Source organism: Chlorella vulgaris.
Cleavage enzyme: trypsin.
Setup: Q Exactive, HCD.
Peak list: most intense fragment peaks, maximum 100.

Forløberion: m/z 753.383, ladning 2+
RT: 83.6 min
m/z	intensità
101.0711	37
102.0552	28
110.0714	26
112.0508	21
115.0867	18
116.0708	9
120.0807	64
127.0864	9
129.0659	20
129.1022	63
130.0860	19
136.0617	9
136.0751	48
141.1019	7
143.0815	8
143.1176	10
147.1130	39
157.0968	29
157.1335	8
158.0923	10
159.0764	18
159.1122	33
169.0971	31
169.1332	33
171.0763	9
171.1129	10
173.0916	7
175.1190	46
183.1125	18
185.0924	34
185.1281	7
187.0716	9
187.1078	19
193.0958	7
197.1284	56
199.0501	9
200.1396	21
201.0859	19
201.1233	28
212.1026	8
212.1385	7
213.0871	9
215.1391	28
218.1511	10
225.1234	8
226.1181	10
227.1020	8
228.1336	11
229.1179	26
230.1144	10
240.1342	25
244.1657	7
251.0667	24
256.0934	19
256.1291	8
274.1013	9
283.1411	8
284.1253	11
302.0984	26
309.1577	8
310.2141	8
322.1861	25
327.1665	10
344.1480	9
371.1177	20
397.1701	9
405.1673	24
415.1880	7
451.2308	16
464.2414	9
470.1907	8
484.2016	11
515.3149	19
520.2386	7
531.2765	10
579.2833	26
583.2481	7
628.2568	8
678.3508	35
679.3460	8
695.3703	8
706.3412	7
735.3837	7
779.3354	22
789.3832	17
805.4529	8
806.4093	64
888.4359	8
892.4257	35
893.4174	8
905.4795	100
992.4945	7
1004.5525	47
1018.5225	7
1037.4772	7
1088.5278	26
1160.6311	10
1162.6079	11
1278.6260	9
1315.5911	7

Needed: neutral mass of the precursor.
Result 1504.751 Da; calc: (m/z − 1.00728) × 2.

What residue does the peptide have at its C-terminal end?
Arginine, i.e. R.

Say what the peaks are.
175.1190,y(1)
322.1861,y(2)
451.2308,y(3)
579.2833,y(4)
678.3508,y(5)
806.4093,y(6)
905.4795,y(7)
1004.5525,y(8)
1162.6079,y(10)
229.1179,b(2)
344.1480,b(3)
158.0923,y(1)-NH3
789.3832,y(6)-NH3
484.2016,b(5)-H2O
201.1233,a(2)
256.0934,internal DGT-H2O
274.1013,internal DGT
101.0711,Imm-Q
102.0552,Imm-E
120.0807,Imm-F

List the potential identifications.
- LDDGTVVQVQEFR: 0.99

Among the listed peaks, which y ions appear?
y1, y2, y3, y4, y5, y6, y7, y8 and y10.